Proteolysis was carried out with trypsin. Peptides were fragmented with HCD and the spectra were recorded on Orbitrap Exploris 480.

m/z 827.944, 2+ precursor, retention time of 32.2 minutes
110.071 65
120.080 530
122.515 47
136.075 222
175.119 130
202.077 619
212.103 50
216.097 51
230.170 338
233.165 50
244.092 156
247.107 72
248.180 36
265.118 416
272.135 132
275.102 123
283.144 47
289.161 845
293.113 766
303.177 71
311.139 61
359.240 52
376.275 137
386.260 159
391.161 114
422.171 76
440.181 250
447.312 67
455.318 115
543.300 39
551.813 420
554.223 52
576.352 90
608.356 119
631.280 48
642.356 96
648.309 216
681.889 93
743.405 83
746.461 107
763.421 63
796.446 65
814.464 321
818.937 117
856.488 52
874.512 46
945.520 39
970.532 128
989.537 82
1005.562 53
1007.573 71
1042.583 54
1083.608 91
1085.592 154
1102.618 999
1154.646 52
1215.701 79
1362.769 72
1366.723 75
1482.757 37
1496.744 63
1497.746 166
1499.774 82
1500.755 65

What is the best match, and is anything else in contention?
1. EYFIPK[+229.1629]PFDNR	almost certain

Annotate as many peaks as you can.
[(120.080, "immonium F"), (136.075, "immonium Y"), (175.119, "y1"), (230.170, "cleaved tag"), (265.118, "a2"), (272.135, "y2-NH3"), (275.102, "b2-H2O"), (283.144, "int YF-CO"), (289.161, "y2"), (293.113, "b2"), (311.139, "int YF"), (422.171, "b3-H2O"), (440.181, "b3"), (455.318, "int PK[+229.1629]"), (543.300, "y7-NH3++"), (551.813, "y7++"), (608.356, "y8++"), (631.280, "y5-NH3"), (648.309, "y5"), (681.889, "y9++"), (763.421, "y10++"), (814.464, "int PK[+229.1629]PFD"), (818.937, "prec-H2O++"), (1005.562, "y6"), (1007.573, "b6"), (1085.592, "y7-NH3"), (1102.618, "y7"), (1215.701, "y8"), (1362.769, "y9"), (1366.723, "b9")]

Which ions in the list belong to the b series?
b2, b3, b6 and b9.

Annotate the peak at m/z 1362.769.
m/z: 1362.769 | Ion: y9 | Description: the last 9 residues (FIPKPFDNR), charge 1+

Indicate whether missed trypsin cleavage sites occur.
None present.